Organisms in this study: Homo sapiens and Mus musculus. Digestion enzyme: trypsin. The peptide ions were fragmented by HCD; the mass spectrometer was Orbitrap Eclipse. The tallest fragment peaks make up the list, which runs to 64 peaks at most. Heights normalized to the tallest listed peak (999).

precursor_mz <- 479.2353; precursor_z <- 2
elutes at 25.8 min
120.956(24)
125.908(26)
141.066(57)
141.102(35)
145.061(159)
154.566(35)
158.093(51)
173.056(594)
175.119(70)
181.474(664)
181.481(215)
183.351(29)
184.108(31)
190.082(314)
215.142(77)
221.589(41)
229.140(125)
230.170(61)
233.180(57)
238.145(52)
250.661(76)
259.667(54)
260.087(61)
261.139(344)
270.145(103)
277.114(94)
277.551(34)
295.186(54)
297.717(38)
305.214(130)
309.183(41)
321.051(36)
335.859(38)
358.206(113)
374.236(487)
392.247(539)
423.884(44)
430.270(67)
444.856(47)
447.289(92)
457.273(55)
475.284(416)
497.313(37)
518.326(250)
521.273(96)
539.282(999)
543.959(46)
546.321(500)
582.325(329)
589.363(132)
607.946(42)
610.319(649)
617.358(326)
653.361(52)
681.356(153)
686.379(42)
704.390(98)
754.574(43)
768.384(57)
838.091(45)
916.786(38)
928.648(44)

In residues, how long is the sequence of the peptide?
Length: 7 residues.

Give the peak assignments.
145.061 -> int(SG), 173.056 -> y2-NH3, 190.082 -> y2, 260.087 -> y3-NH3, 277.114 -> y3, 305.214 -> cleaved tag, 392.247 -> b1, 475.284 -> b2-CH4SO, 521.273 -> b2-H2O, 539.282 -> b2, 546.321 -> b3-CH4SO, 582.325 -> a3, 610.319 -> b3, 617.358 -> b4-CH4SO, 653.361 -> a4, 681.356 -> b4, 704.390 -> b5-CH4SO, 768.384 -> b5

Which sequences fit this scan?
(tmtpro)-SM(ox)AASGN [secure, 98%]